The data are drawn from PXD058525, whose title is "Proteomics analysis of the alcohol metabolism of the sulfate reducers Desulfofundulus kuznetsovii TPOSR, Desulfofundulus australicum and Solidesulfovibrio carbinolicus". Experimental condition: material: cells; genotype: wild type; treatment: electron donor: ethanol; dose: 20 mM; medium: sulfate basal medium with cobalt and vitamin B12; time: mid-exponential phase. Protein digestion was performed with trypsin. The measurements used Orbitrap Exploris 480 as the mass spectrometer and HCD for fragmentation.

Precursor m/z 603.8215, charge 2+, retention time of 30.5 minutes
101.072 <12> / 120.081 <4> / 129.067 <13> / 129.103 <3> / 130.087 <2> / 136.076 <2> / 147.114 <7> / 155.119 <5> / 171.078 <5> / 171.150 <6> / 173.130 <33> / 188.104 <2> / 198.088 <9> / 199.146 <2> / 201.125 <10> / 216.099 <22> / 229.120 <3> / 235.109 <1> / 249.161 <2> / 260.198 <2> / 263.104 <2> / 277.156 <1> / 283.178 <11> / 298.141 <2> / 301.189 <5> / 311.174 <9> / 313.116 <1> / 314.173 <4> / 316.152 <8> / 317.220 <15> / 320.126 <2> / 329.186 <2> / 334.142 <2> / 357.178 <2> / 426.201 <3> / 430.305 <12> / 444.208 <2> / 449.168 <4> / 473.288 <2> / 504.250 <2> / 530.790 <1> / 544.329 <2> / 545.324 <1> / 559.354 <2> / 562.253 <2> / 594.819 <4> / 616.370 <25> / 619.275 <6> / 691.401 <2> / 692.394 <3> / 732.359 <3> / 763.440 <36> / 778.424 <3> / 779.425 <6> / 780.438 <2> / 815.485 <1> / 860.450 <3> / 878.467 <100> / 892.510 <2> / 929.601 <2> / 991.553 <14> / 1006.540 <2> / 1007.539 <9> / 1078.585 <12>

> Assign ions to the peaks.
147.114 [y1], 260.198 [y2], 317.220 [y3], 430.305 [y4], 559.354 [y5], 616.370 [y6], 763.440 [y7], 878.467 [y8], 991.553 [y9], 1078.585 [y10], 129.067 [b2], 216.099 [b3], 329.186 [b4], 444.208 [b5], 129.103 [y1-18], 130.087 [y1-17], 860.450 [y8-18], 530.790 [y10-18^2], 198.088 [b3-18], 311.174 [b4-18], 426.201 [b5-18], 101.072 [a2], 188.104 [a3], 301.189 [a4], 594.819 [precursor-18^2], 173.130 [int SI-28], 201.125 [int SI], 229.120 [int ID], 235.109 [int DF-28], 263.104 [int DF], 298.141 [int SID-18], 316.152 [int SID], 320.126 [int DFG], 334.142 [int FGE], 357.178 [int GEIG], 449.168 [int DFGE], 120.081 [imm F]

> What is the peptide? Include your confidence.
GASIDFGEIGIK, 90%
Probably co-isolated: VVDLSFAGGLAR, 2+, precursor 602.84. Ions: 199.146 [b2], 314.173 [b3], 473.288 [y5], 778.424 [y8], 1006.540 [y10]